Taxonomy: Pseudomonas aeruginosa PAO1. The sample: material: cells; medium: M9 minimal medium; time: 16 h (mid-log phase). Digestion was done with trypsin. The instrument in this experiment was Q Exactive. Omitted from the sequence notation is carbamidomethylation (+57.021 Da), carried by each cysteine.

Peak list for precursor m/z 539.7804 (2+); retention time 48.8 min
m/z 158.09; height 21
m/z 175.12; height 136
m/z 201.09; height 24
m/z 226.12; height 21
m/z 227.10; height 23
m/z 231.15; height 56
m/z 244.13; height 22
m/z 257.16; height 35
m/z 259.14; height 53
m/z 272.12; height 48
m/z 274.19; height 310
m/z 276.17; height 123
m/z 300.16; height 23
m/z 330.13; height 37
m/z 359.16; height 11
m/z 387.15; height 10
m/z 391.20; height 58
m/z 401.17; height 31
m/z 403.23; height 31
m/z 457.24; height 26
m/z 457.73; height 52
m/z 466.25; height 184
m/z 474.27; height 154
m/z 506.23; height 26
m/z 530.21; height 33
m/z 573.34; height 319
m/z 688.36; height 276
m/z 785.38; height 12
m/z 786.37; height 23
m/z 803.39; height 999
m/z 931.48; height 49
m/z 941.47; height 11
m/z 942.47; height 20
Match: FKDDVAEVR
ID confidence: very strong
PTMs: none
Bond coverage: 8 of 8
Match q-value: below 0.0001
Protein match: Translation initiation factor IF-2 (infB, Q9HV55)
Protein's organism: Pseudomonas aeruginosa
Precursor neutral mass: 1077.546 Da
Peak identities:
158.09,y(1)-NH3
175.12,y(1)
201.09,int. AE
244.13,int. KD
257.16,y(2)-NH3
259.14,b(2)-NH3
274.19,y(2)
276.17,b(2)
300.16,int. VAE
330.13,int. DDV
359.16,int. KDD
391.20,b(3)
401.17,int. DDVA
403.23,y(3)
457.24,y(4)-NH3
457.73,y(8)-NH3²⁺
466.25,y(8)²⁺
474.27,y(4)
506.23,b(4)
573.34,y(5)
688.36,y(6)
785.38,y(7)-H2O
786.37,y(7)-NH3
803.39,y(7)
931.48,y(8)